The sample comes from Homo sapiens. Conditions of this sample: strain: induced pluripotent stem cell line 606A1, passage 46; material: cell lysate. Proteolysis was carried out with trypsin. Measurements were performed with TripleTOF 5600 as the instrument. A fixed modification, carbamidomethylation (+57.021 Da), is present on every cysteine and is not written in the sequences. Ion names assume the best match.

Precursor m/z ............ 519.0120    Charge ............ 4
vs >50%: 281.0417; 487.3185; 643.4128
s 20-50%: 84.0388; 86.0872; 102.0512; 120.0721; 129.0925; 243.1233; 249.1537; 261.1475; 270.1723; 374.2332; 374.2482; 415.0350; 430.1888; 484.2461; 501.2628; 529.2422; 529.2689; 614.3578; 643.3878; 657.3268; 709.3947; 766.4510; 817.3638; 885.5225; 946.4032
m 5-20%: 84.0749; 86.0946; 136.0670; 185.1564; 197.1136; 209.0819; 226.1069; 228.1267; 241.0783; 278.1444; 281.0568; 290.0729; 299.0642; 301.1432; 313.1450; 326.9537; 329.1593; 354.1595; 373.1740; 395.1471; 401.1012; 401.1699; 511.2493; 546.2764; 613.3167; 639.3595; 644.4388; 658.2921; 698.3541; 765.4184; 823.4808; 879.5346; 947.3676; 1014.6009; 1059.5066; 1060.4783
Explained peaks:
374.2332	y3
487.3185	y4
643.4128	y6
1014.6009	y9
430.1888	b4
529.2689	b5
657.3268	b6
329.1593	b6++
817.3638	b7
946.4032	b8
511.2493	b5-H2O
401.1699	int(GDEV)
86.0946	L/I immonium
First choice: KGDEVQCEIEELGVIINK (confident, 99%)
Modifications: only the fixed ones; Chemical formula: C88H149N23O32S; Precursor error: -13.0 ppm; Intensity explained: 29%; Order taken from the database: K1-E4, E10-L12, G13-V14, I16-K18